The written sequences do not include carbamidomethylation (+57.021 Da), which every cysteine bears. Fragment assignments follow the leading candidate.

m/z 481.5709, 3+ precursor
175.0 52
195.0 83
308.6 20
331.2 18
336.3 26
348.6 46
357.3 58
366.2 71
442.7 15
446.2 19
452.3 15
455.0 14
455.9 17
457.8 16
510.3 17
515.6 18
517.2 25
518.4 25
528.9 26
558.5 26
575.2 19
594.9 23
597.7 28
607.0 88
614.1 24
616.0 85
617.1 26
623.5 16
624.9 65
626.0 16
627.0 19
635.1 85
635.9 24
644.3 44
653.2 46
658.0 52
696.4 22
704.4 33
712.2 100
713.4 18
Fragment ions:
ion	m/z
y1 +R	175.0
y2 +R	331.2
y4++ +RE	308.6
y5++ +D	366.2
y10++	624.9
y11++ +G	653.2
b2 +HG	195.0
b7	712.2
b11++	635.1
b7 13C	713.4
Top hit: HGPPAHDDRERR
Confidence in the match: 0.98
Formula: C58H91N25O19 | Calculated mass: 1441.6923 Da | Share of listed intensity explained: 39% | Cleavages seen: 6 of 11 | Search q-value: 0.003 | Residues whose order the peaks leave open: P3-D7, R9-E10

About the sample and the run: The study's record names Mus musculus and Rattus norvegicus. Conditions of this sample: material: brain membrane fraction; treatment: affinity purification with anti-NRX1A; method: Orbitrap Elite, CID top10. Protease used: trypsin. Expect fragment mass errors of up to 0.5 m/z.